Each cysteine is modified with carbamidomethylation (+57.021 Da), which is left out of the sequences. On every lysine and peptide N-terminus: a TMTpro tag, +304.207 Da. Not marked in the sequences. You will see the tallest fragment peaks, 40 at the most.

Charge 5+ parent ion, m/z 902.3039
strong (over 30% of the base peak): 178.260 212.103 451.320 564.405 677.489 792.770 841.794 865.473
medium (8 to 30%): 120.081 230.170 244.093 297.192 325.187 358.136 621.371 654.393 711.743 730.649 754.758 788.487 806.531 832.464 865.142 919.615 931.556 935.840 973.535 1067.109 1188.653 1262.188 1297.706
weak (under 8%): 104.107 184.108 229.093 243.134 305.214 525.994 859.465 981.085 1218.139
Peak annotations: [(451.320, "y1"), (564.405, "y2"), (677.489, "y3"), (806.531, "y4"), (919.615, "y5"), (788.487, "b6^2"), (525.994, "b6^3"), (931.556, "b9^2"), (621.371, "b9^3"), (981.085, "b10^2"), (654.393, "b10^3"), (1067.109, "b12^2"), (711.743, "b12^3"), (754.758, "b13^3"), (1188.653, "b15^2"), (792.770, "b15^3"), (1262.188, "b16^2"), (841.794, "b16^3"), (1297.706, "b17^2"), (865.473, "b17^3"), (935.840, "b19^3"), (973.535, "b20^3"), (184.108, "internal-PN-CO"), (212.103, "internal-PN"), (229.093, "internal-NN"), (243.134, "internal-LE"), (244.093, "internal-EN"), (325.187, "internal-PNI"), (358.136, "internal-ENN"), (120.081, "immonium F"), (305.214, "intact tag")]
Likeliest peptide: AKYGKDATNVGDEGGFAPNILENNEALELLK (very high, 99%)
Modified residues: only the fixed ones
Molecular formula: C176[13C]28H328N42[15N]8O62
Calculated mass: 4506.4752 Da
Precursor error: +1.7 ppm
Protein's organism: Mus musculus
Observed mass: 4506.483 Da

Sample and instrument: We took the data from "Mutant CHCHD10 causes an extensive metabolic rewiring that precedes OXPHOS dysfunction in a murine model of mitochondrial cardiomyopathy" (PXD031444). Sample: Mus musculus. The study asks how mutant CHCHD10 drives metabolic rewiring and the mitochondrial integrated stress response in the heart before bioenergetic failure. Heart tissue from CHCHD10 knock-in mutant mice and wild-type controls was profiled by proteomics. The sample: material: heart. Protease used: trypsin. Mass spectrometer: Orbitrap Fusion Lumos. Fragmentation method: HCD.